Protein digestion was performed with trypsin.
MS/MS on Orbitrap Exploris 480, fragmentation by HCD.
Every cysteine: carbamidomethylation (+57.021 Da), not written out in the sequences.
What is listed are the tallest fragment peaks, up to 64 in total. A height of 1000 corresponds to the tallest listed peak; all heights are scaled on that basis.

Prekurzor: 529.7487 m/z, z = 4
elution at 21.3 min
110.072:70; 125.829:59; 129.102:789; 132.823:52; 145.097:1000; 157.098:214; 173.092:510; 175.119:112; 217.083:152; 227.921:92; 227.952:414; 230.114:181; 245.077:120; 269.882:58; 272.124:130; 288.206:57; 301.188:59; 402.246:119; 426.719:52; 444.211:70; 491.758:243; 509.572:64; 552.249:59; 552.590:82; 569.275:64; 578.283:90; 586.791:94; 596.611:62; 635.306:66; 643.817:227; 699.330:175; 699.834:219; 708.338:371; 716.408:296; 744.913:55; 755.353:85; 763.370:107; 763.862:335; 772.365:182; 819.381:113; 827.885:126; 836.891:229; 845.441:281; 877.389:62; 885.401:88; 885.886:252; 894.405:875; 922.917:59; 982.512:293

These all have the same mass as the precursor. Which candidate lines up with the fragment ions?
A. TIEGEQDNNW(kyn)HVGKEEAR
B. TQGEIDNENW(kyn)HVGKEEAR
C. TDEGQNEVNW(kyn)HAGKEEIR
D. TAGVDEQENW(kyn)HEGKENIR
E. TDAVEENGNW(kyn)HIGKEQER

Answer: D (TAGVDEQENW(kyn)HEGKENIR). Ion matches (b and y): 1 for A, 2 for B, 3 for C, 17 for D and 2 for E.

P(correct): 0.90
Annotation: 175.119 is y1 | 288.206 is y2 | 402.246 is y3 | 716.408 is y6 | 845.441 is y7 | 982.512 is y8 | 491.758 is y8++ | 586.791 is y9++ | 643.817 is y10++ | 708.338 is y11++ | 772.365 is y12++ | 836.891 is y13++ | 894.405 is y14++ | 596.611 is y14+++ | 173.092 is b2 | 230.114 is b3 | 444.211 is b5 | 578.283 is y9-NH3++ | 635.306 is y10-NH3++ | 699.330 is y11-H2O++ | 699.834 is y11-NH3++ | 763.370 is y12-H2O++ | 763.862 is y12-NH3++ | 827.885 is y13-H2O++ | 885.401 is y14-H2O++ | 885.886 is y14-NH3++ | 145.097 is a2 | 129.102 is int. GV-CO | 157.098 is int. GV | 217.083 is int. DE-CO | 245.077 is int. DE | 272.124 is int. GVD | 110.072 is immonium H